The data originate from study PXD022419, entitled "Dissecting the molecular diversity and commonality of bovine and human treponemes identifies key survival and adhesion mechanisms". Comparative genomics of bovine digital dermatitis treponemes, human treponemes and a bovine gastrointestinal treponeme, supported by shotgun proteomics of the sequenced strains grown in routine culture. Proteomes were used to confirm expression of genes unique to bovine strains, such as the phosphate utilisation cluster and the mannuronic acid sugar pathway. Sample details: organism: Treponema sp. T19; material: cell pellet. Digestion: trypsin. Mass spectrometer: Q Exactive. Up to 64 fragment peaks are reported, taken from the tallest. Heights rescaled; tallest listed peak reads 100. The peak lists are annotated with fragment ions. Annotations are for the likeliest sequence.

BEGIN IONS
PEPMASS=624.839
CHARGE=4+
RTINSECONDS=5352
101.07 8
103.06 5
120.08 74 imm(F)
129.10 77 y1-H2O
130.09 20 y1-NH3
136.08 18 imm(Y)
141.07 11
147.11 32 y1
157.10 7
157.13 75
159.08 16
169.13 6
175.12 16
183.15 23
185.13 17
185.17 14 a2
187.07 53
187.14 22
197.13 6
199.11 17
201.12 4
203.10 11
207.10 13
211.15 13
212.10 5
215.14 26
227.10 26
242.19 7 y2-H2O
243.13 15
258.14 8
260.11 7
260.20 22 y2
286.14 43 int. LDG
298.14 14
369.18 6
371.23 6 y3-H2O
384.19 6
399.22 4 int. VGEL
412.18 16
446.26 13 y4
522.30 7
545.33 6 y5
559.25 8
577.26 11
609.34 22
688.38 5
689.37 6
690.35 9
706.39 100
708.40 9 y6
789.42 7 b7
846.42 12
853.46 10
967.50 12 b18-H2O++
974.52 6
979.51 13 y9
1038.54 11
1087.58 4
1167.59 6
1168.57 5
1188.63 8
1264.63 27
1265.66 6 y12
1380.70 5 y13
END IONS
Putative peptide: VLKEGDFITLDGTKGDVYVGELK (high, 90%)
Molecular formula: C113H182N26O37
Observed mass: 2495.327 Da
Residues whose order the peaks leave open: V1-F7, I8-L10, G12-K14, G15-V17, G20-E21